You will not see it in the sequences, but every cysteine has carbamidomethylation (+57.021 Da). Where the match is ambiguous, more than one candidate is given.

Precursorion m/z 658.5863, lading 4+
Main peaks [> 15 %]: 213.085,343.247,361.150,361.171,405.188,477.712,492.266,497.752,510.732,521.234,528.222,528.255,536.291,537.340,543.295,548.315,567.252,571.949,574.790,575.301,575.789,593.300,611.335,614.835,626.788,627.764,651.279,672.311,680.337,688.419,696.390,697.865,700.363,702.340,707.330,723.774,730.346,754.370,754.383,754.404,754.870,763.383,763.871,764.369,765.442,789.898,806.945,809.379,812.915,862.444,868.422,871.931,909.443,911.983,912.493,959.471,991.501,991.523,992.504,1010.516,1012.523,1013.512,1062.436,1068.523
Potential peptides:
  HLNSDLEVVVQTFHGGLLQHMEK, probability 90%
Modified residues: none; Calculated monoisotopic mass: 2630.3275 Da; Error: -4.3 ppm; Matched intensity: 39%; Backbone bonds with an ion: 9 of 22; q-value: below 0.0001; Protein: BAR/IMD domain-containing adapter protein 2-like 2 (BAIAP2L2, Q6UXY1); Protein positions: 84-106; Taxon: Homo sapiens; Neutral mass: 2630.316 Da; Order taken from the database: H1-D5, Q11-F13, G15-L18, Q19-K23
Identified fragments: 405.188 [b7^2], 497.752 [y9-H2O^2], 567.252 [b5], 575.301 [y10^2], 672.311 [y5], 680.337 [b6], 754.383 [y13-H2O^2], 754.870 [y13-NH3^2], 763.383 [y13^2], 809.379 [b7], 812.915 [y14^2], 862.444 [y15^2], 911.983 [y16^2], 912.493 [y16^2 iso1], 1012.523 [y9]

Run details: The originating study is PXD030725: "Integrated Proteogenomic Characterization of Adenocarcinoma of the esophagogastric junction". Sampled organism(s): Homo sapiens. Conditions of this sample: material: esophagogastric junction tissue. Proteins were cut into peptides with trypsin. Recorded on autoflex.